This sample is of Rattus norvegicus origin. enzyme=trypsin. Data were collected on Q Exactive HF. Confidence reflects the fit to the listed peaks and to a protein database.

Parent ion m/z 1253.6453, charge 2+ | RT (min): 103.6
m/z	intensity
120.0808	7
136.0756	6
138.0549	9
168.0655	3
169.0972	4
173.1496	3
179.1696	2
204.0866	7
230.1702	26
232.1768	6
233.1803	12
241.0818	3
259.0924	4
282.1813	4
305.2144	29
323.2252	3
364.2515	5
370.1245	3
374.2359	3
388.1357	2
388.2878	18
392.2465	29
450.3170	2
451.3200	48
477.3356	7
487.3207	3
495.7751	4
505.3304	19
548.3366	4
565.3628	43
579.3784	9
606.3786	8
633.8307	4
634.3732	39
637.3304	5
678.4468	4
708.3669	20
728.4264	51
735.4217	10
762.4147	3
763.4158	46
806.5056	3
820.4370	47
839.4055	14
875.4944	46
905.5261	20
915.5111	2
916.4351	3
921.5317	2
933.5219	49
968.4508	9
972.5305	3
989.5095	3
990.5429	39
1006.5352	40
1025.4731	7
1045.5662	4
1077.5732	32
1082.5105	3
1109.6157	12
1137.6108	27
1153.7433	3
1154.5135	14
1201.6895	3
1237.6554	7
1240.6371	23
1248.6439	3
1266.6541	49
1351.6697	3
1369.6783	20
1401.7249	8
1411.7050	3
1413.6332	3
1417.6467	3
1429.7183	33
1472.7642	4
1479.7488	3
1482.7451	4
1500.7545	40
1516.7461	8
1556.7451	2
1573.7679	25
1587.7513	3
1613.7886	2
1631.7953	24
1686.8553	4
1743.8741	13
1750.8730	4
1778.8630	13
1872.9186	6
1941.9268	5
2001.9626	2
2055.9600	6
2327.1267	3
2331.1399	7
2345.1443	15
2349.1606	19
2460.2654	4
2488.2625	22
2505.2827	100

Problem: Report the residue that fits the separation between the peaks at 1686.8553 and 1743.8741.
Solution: Subtraction gives 57.0188, which matches the residue mass of glycine (G) (57.0215).

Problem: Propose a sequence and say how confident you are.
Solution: [+304.2071]-SLEEGLGFEYAMFYNK[+304.2071], 99%

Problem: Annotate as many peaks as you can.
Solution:
- 728.43: y3
- 1266.65: b9
- 933.52: b6
- 451.32: y1
- 820.44: b5
- 875.49: y4
- 763.42: b4
- 565.36: y2
- 1500.75: b11
- 1006.54: y5
- 634.37: b3
- 990.54: b7
- 1429.72: b10
- 1077.57: y6
- 305.21: whole tag
- 392.25: b1
- 1137.61: b8
- 1573.77: y10
- 1631.80: b12
- 1240.64: y7
- 905.53: a6
- 1369.68: y8
- 505.33: b2
- 1743.87: y12
- 1778.86: b13
- 1109.62: a8
- 735.42: a4
- 1401.72: a10
- 606.38: a3
- 1516.75: y9
- 120.08: imm F
- 477.34: a2
- 2055.96: b15
- 136.08: imm Y
- 1872.92: y13
- 1941.93: b14
- 364.25: a1
- 1482.75: b11-18
- 1686.86: y11
- 1750.87: a13
- 1472.76: a11
- 548.34: y2-17
- 259.09: EE internal
- 241.08: EE-18 internal
- 1248.64: b9-18
- 1351.67: y8-18
- 487.32: b2-18
- 1411.71: b10-18
- 989.51: y5-17
- 972.53: b7-18
- 1556.75: y10-17
- 915.51: b6-18
- 1613.79: b12-18
- 2001.96: y14

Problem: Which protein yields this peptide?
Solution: Acyl-coenzyme A thioesterase THEM4 (Them4, Q566R0), residues 105 to 120.

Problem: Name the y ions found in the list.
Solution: y1, y2, y3, y4, y5, y6, y7, y8, y9, y10, y11, y12, y13 and y14.